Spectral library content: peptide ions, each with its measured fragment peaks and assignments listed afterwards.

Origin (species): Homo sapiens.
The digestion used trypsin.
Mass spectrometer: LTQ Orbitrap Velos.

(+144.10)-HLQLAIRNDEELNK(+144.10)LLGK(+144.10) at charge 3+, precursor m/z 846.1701
104.111: 66
110.071: 114 "imm H"
120.081: 244
143.118: 57
145.108: 295 "tag ion"
163.119: 135
175.119: 79
179.065: 200
181.069: 113
228.182: 110
242.187: 53
254.174: 61 "a1"
282.169: 185 "b1"
291.215: 235 "y1"
348.237: 423 "y2"
395.253: 97 "b2"
423.219: 55
423.805: 71 "y5^2"
444.295: 90 "y3-NH3"
444.494: 68
444.549: 141
454.283: 87
461.321: 392 "y3"
480.827: 119 "y6^2"
488.813: 49 "b7^2"
523.312: 192 "b3"
536.304: 72
537.367: 153 "y7^2"
543.777: 89
574.406: 295 "y4"
601.891: 88 "y8^2"
603.348: 198 "b9^2"
614.323: 52
636.396: 98 "b4"
644.375: 118
649.841: 62
666.415: 178 "y9^2"
667.869: 64 "b10^2"
707.432: 102 "b5"
732.391: 115 "b11^2"
798.136: 56
805.798: 126
826.160: 61
840.167: 112 "prec-H2O^3"
840.499: 377 "prec-NH3^3"
893.440: 53
910.006: 54
924.524: 51
951.058: 88 "y14^2"
960.649: 77 "y6"
968.062: 68
982.057: 136 "b14^2"
1007.602: 79 "y15^2"
1038.596: 53 "b15^2"
1061.597: 49
1071.637: 105 "y16^2"
1128.173: 358 "y17^2"
1187.701: 72
1188.193: 155
1195.719: 80
1196.206: 122
1196.701: 999
1205.693: 120 "b9"
1331.809: 97 "y9"
Probability: 0.99

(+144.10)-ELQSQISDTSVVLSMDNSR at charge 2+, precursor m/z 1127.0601
112.087: 24 "imm R-NH3"
143.081: 21
145.108: 271 "tag ion"
149.023: 103
158.092: 61 "y1-NH3"
163.120: 18
167.034: 37
171.077: 21
175.119: 219 "y1"
191.085: 20 "SM-CO internal"
197.128: 29
198.087: 28 "QS-H2O internal"
199.072: 20
202.082: 30 "NS internal"
216.097: 79 "QS internal"
219.080: 20 "SM internal"
225.124: 22
242.150: 63 "LQ internal"
244.158: 19
245.125: 49 "y2-NH3"
246.157: 499 "a1"
262.151: 65 "y2"
270.147: 29
272.151: 32
274.152: 999 "b1"
279.159: 98
286.104: 28
309.120: 25
311.169: 18
341.229: 20
358.183: 24 "y3-H2O"
359.168: 84 "y3-NH3"
359.241: 48 "a2"
376.194: 382 "y3"
386.255: 17
387.236: 420 "b2"
390.741: 38
404.262: 171
472.206: 35
474.194: 36 "y4-NH3"
487.300: 206 "a3"
491.221: 69 "y4"
492.215: 18
497.287: 29 "b3-H2O"
515.295: 641 "b3"
572.324: 28
574.334: 56 "a4"
584.317: 274 "b4-H2O"
601.344: 46
602.327: 217 "b4"
605.240: 19 "y5-NH3"
619.353: 201
622.258: 57 "y5"
684.373: 26
695.354: 21
702.390: 57 "a5"
709.293: 140 "y6"
712.375: 151 "b5-H2O"
730.385: 197 "b5"
822.379: 106 "y7"
843.473: 51 "b6"
844.463: 23
921.447: 53 "y8"
1208.589: 44 "y11"
Probability: 0.99